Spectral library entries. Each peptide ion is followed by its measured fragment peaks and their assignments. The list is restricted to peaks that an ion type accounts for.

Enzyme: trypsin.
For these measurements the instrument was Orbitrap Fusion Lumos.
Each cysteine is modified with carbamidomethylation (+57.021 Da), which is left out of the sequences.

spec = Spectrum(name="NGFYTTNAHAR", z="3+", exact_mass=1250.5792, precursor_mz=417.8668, mass=[110.071, 112.086, 120.081, 136.076, 144.076, 158.092, 172.071, 175.120, 237.122, 246.156, 247.105, 265.117, 284.650, 319.139, 326.169, 326.664, 366.187, 383.215, 454.251, 551.270, 568.294, 669.341, 770.391, 933.455], RelativeIntensity=[15, 6, 83, 100, 17, 19, 22, 44, 18, 23, 6, 7, 7, 10, 9, 6, 8, 40, 42, 13, 66, 91, 75, 12], annotation=["imm H", "imm R-NH3", "imm F", "imm Y", "a2", "y1-NH3", "b2", "y1", "internal YT-CO", "y2", "internal YT-H2O", "internal YT", "y5++", "b3", "y6-H2O++", "y6-NH3++", "y3-NH3", "y3", "y4", "y5-NH3", "y5", "y6", "y7", "y8"])
Assignment confidence: confident, 99%

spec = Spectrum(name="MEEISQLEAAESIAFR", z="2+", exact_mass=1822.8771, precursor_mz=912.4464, mass=[101.071, 104.053, 175.119, 215.138, 216.098, 233.095, 241.082, 243.133, 259.092, 261.090, 311.171, 322.187, 329.182, 354.167, 372.175, 390.132, 393.224, 458.224, 503.215, 593.338, 722.382, 793.418, 864.457, 975.492, 993.497, 1106.578, 1216.628, 1217.614, 1234.645, 1321.670, 1434.757, 1563.792], RelativeIntensity=[5, 9, 12, 7, 9, 32, 5, 6, 15, 62, 4, 5, 13, 5, 6, 80, 19, 7, 6, 27, 19, 27, 53, 7, 87, 63, 5, 10, 20, 100, 20, 7], annotation=["imm Q", "imm M", "y1", "internal EI-CO", "internal SQ", "a2", "internal EE-H2O", "internal EI", "internal EE", "b2", "internal ISQ-H2O", "y2", "internal ISQ", "internal EEI-H2O", "internal EEI", "b3", "y3", "internal EISQ", "b4", "y5", "y6", "y7", "y8", "y9-H2O", "y9", "y10", "y11-H2O", "y11-NH3", "y11", "y12", "y13", "y14"])
Assignment confidence: confident, 99%

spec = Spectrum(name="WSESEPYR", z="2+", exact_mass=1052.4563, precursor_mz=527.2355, mass=[102.054, 159.091, 175.119, 199.071, 217.082, 246.124, 256.108, 274.119, 338.180, 385.152, 418.208, 435.234, 546.270, 564.277, 633.300, 651.309, 762.339, 780.351, 849.370, 867.382], RelativeIntensity=[4, 73, 13, 3, 4, 6, 3, 9, 3, 3, 14, 59, 3, 10, 5, 55, 11, 64, 10, 100], annotation=["imm E", "imm W", "y1", "internal SE-H2O", "internal SE", "a2", "b2-H2O", "b2", "y2", "b3-H2O", "y3-NH3", "y3", "y4-H2O", "y4", "y5-H2O", "y5", "y6-H2O", "y6", "y7-H2O", "y7"])
Assignment confidence: confident, 99%

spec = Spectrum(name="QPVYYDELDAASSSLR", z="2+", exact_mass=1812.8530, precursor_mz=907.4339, mass=[136.075, 169.133, 175.119, 197.128, 208.108, 209.091, 226.118, 235.144, 245.077, 263.139, 271.177, 299.139, 307.177, 308.159, 325.187, 327.133, 360.193, 375.235, 408.139, 442.160, 462.266, 470.241, 471.223, 549.299, 620.336, 634.287, 673.359, 691.372, 748.328, 806.399, 877.373, 919.482, 1048.525, 1105.486, 1145.536, 1163.552, 1326.613, 1489.672, 1588.749], RelativeIntensity=[83, 7, 27, 8, 60, 10, 5, 16, 6, 5, 4, 18, 11, 22, 15, 6, 4, 6, 6, 18, 8, 9, 25, 18, 22, 7, 6, 97, 17, 57, 7, 49, 65, 20, 10, 100, 84, 46, 35], annotation=["imm Y", "internal PV-CO", "y1", "internal PV", "b2-H2O", "b2-NH3", "b2", "internal VY-CO", "internal DE", "internal VY", "y2-NH3", "internal YY-CO", "b3-H2O", "b3-NH3", "b3", "internal YY", "internal PVY", "y3", "internal YDE", "internal YYD", "y4", "b4-H2O", "b4-NH3", "y5", "y6", "b5-NH3", "y7-H2O", "y7", "b6-H2O", "y8", "b7-H2O", "y9", "y10", "b9-H2O", "y11-H2O", "y11", "y12", "y13", "y14"])
Assignment confidence: confident, 99%

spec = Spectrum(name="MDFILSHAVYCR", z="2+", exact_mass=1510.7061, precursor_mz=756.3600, mass=[104.053, 110.071, 120.081, 175.119, 209.103, 219.080, 225.098, 233.164, 235.107, 247.074, 261.159, 263.102, 296.135, 318.121, 335.149, 366.148, 376.186, 394.142, 395.204, 409.220, 479.230, 481.185, 498.213, 507.225, 597.279, 668.317, 805.376, 826.388, 874.396, 875.386, 892.407, 915.444, 987.488, 988.473, 1005.491, 1118.577, 1265.645, 1380.668], RelativeIntensity=[4, 4, 28, 7, 2, 4, 4, 11, 2, 41, 5, 5, 4, 3, 4, 4, 7, 63, 3, 3, 12, 4, 14, 10, 15, 40, 56, 2, 3, 5, 100, 4, 3, 4, 90, 23, 16, 9], annotation=["imm M", "imm H", "imm F", "y1", "internal HA", "a2", "internal SH", "internal FI-CO", "internal DF-CO", "b2", "internal FI", "internal DF", "internal SHA", "y2-NH3", "y2", "a3", "internal DFI", "b3", "internal SHAV", "internal LSHA", "a4", "y3-NH3", "y3", "b4", "y4", "y5", "y6", "b7-H2O", "y7-H2O", "y7-NH3", "y7", "b8", "y8-H2O", "y8-NH3", "y8", "y9", "y10", "y11"])
Assignment confidence: confident, 99%

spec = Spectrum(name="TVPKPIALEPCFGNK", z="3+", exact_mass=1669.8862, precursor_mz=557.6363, mass=[102.055, 120.081, 129.102, 130.086, 147.113, 173.128, 183.149, 185.129, 199.107, 201.123, 211.144, 226.154, 227.102, 258.090, 282.180, 318.177, 395.265, 405.159, 465.244, 507.329, 524.307, 620.412, 623.322, 625.275, 705.301, 707.440, 722.328, 833.363, 851.369, 964.449, 1035.490, 1245.626], RelativeIntensity=[5, 12, 39, 3, 8, 82, 12, 3, 4, 16, 5, 15, 3, 8, 8, 4, 3, 5, 10, 13, 6, 14, 7, 9, 3, 5, 100, 6, 9, 8, 13, 23], annotation=["imm E", "imm F", "y1-H2O", "y1-NH3", "y1", "a2", "internal PI-CO", "internal IA", "internal EP-CO", "b2", "internal PI", "internal PK", "internal EP", "internal PC", "internal PIA", "y3", "internal PIAL", "internal PCF", "y4", "internal PKPIA", "internal PIALE", "internal PKPIAL", "y11++", "y5", "y6-NH3", "b7", "y6", "y7-H2O", "y7", "y8", "y9", "y11"])
Assignment confidence: confident, 99%